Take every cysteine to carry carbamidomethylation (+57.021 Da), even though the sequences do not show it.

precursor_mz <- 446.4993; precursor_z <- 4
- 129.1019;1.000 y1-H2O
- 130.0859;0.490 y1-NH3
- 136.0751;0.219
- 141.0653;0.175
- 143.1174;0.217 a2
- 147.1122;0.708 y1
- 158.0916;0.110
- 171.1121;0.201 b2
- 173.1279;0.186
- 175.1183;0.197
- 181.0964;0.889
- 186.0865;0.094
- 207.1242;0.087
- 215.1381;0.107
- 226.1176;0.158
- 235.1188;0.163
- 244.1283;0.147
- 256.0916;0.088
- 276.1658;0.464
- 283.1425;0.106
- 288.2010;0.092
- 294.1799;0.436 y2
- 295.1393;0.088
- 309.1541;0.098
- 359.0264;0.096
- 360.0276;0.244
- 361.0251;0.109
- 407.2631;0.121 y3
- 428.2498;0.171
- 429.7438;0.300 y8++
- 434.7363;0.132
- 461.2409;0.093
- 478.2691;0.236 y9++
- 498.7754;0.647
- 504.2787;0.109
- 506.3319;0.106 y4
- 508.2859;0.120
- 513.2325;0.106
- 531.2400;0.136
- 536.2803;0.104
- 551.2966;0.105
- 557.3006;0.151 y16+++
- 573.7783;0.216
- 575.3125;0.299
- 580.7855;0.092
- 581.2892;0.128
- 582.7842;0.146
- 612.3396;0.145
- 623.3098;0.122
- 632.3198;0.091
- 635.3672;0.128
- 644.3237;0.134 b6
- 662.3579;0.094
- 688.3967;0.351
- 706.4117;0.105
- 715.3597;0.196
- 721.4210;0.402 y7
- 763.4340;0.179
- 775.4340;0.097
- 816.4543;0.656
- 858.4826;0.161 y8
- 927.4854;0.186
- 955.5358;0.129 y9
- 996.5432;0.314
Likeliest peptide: LGTDKEIAPHGGTVLFK, confident, 99%
Modifications: none
Formula: C81H131N21O24
Monoisotopic mass: 1781.9676 Da
Bond coverage: 10 of 16
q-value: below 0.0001
Organism: Phaeodactylum tricornutum
Observed mass: 1781.968 Da
Order not fixed by the main ion series: T3-E6, I7-A8, G11-T13

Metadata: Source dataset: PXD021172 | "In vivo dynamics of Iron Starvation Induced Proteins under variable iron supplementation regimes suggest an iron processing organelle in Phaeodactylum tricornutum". Organism: Phaeodactylum tricornutum. Experimental condition: material: cells. Protein digestion was performed with trypsin. Spectra from Q Exactive Plus.